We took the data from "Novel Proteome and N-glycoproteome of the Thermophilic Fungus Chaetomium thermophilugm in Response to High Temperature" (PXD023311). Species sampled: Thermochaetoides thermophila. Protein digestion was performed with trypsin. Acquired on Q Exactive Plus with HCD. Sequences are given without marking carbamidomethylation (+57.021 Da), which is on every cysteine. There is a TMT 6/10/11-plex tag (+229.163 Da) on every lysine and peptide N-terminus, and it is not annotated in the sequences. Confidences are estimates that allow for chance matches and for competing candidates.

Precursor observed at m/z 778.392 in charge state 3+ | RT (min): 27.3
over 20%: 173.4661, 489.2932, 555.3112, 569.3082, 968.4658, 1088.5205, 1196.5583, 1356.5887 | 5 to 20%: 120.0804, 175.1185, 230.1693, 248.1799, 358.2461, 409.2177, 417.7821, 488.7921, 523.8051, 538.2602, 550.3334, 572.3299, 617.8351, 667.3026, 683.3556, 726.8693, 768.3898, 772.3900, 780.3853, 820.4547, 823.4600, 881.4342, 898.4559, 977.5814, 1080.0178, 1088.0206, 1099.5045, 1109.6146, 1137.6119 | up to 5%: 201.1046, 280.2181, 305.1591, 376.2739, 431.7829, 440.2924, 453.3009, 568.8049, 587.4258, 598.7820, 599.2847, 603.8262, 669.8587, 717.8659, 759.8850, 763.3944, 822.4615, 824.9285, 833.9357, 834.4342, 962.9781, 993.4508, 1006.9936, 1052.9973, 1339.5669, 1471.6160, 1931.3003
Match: KAGFDCPMSTLEESFR
Certainty: 0.99
Could also be: none close
Molecular formula: C96[13C]8H163N23[15N]2O31S2 | Explained intensity: 70% | Cleavages seen: 13 of 15 | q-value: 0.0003 | Species: Chaetomium thermophilum | Precursor neutral mass: 2332.154 Da
Fragment matches: y1 +R (175.1185); y3 +SF (409.2177); y4 +E (538.2602); y5 +E (667.3026); y6 +L (780.3853); y7 +T (881.4342); y8 +S (968.4658); y9 +M (1099.5045); y10 +P (1196.5583); y10^2 (598.7820); y11 +C (1356.5887); y12 +D (1471.6160); b1 +K (587.4258); b3^2 +AG (358.2461); b4^2 +F (431.7829); b5 +D (977.5814); b5^2 (489.2932); b6 +C (1137.6119); b6^2 (569.3082); b7^2 +P (617.8351); b8^2 +M (683.3556); b9^2 +S (726.8693); b11^2 +TL (833.9357); b12^2 +E (898.4559); b13^2 +E (962.9781); y2-17 (305.1591); y11-17 (1339.5669); b9-18^2 (717.8659); b10-18^2 (768.3898); b11-18^2 (824.9285); a6 (1109.6146); p-18^3 (772.3900); immonium F (120.0804); whole tag (230.1693); y10^2 isotope (599.2847); b11^2 isotope (834.4342)